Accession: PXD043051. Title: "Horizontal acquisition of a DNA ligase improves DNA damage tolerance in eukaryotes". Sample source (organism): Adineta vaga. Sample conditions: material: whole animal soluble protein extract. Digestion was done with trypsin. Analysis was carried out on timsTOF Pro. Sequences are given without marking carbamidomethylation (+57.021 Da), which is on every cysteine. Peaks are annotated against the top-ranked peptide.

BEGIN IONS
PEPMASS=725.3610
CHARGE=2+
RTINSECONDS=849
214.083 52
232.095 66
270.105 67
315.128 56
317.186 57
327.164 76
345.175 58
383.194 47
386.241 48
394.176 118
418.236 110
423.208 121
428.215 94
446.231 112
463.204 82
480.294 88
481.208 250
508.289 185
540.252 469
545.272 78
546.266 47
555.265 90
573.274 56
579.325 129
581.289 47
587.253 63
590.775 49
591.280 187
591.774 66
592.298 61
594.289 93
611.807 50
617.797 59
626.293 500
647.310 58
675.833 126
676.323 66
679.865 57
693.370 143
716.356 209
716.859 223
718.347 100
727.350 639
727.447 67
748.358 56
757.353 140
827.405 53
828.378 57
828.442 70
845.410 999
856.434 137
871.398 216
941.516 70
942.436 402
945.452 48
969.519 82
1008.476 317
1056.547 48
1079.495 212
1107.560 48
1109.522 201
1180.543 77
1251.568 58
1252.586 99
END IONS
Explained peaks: 394.176 y3; 480.294 a5; 481.208 y4; 508.289 b5; 540.252 y9(2+); 579.325 b6; 590.775 y10(2+); 594.289 y5; 626.293 y11(2+); 675.833 y12(2+); 693.370 b7; 716.356 parent-H2O(2+); 716.859 parent-H2O(2+) iso1; 757.353 y6; 828.442 a8; 856.434 b8; 871.398 y7; 941.516 a9; 942.436 y8; 969.519 b9; 1056.547 b10; 1079.495 y9; 1180.543 y10; 1251.568 y11
Top candidate: VVATHANYISSCK
Estimated probability: 99%
Not ruled out: nothing close
PTMs: only the fixed ones
Chemical formula: C62H100N18O20S
Mass error: -0.5 ppm
Bonds covered: 10 of 12
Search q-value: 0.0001